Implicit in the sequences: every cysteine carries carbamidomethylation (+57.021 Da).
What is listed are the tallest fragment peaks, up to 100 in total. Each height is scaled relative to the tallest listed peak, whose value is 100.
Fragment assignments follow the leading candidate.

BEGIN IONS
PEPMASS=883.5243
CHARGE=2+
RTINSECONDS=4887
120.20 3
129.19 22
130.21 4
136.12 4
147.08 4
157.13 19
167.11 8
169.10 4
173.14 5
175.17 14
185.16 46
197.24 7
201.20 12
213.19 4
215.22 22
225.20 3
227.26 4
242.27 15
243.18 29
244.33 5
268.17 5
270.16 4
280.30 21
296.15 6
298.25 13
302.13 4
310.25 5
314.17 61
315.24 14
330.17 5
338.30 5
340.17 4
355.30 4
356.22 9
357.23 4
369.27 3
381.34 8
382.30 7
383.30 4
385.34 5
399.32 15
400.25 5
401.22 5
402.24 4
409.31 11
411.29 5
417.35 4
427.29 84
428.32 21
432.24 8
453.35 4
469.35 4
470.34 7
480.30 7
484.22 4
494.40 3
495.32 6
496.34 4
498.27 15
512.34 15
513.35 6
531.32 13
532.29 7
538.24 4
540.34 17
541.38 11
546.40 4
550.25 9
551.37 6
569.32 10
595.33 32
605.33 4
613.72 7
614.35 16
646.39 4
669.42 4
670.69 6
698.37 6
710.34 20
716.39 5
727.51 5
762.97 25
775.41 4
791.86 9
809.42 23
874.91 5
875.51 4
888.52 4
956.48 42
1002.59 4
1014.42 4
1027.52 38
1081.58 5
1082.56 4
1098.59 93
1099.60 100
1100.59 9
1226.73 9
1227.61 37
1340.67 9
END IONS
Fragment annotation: 157.13: a2 or y1-H2O | 167.11: b2-H2O | 175.17: y1 | 185.16: b2 | 296.15: b3-H2O | 314.17: b3 | 385.34: y3-NH3 | 399.32: a4 | 409.31: b4-H2O | 427.29: b4 | 428.32: b4 M+1 | 512.34: a5 | 531.32: y4 | 540.34: b5 | 614.35: y10 2+ | 646.39: y5 | 775.41: y6 | 888.52: y7 | 1081.58: y9-NH3 | 1082.56: y9-NH3 M+1 | 1098.59: y9 | 1226.73: y10
Ranking:
1) ALELLKPLLEDEKVR, probability 99%
Mods: none | Elemental formula: C80H140N20O24 | Monoisotopic mass: 1765.0349 Da | Error: -0.5 ppm | Share of listed intensity explained: 37% | Bond coverage: 10 of 14 | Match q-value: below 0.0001 | Precursor neutral mass: 1765.034 Da | Residues the ladder does not order: A1-L2, P7-L8, E12-V14

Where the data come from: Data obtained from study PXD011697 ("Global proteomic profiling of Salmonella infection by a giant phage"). Experimental condition: organism: Salmonella enterica serovar Typhimurium; material: cells; medium: M9CA medium with glucose. Digestion enzyme: trypsin. Acquisition was done on Orbitrap Fusion Lumos. Fragment m/z values are accurate only to about 0.5.